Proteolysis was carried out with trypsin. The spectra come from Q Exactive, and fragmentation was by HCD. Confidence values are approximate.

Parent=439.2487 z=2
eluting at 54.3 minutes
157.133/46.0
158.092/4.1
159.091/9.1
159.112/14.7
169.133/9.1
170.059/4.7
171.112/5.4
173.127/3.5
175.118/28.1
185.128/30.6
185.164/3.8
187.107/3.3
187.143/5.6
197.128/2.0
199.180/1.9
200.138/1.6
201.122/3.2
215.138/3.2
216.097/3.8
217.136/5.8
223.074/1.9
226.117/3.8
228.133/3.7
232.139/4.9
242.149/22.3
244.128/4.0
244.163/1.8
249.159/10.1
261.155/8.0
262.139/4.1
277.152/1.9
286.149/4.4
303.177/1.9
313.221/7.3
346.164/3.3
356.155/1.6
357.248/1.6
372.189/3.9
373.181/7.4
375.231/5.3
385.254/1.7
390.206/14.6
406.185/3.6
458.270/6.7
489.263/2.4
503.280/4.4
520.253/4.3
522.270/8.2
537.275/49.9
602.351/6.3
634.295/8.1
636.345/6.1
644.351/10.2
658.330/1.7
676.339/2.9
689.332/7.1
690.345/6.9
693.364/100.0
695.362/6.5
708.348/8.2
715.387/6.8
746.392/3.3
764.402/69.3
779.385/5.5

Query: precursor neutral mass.
Result 876.483 Da; calc: (m/z − 1.00728) × 2.

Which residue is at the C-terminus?
R, that is, arginine.

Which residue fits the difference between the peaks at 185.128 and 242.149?
The gap is 57.021, which matches glycine (G), residue mass 57.021.

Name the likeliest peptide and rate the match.
IAGVFSQR
Confidence: 99%
Next best: n/a

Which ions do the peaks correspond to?
y6 693.364, y7 764.402, y4 537.275, a2 157.133, b2 185.128, y1 175.118, b3 242.149, y3 390.206, y3-NH3 373.181, y5 636.345, y2-NH3 286.149, y4-NH3 520.253, y1-NH3 158.092, int SQ 216.097, int AGV 228.133, y7-H2O 746.392, y6-NH3 676.339, y2 303.177

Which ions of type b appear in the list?
b2 and b3.

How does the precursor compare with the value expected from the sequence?
The calculated m/z comes out at 439.2482, for an error of +1.2 ppm.

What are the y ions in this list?
y1, y2, y3, y4, y5, y6 and y7.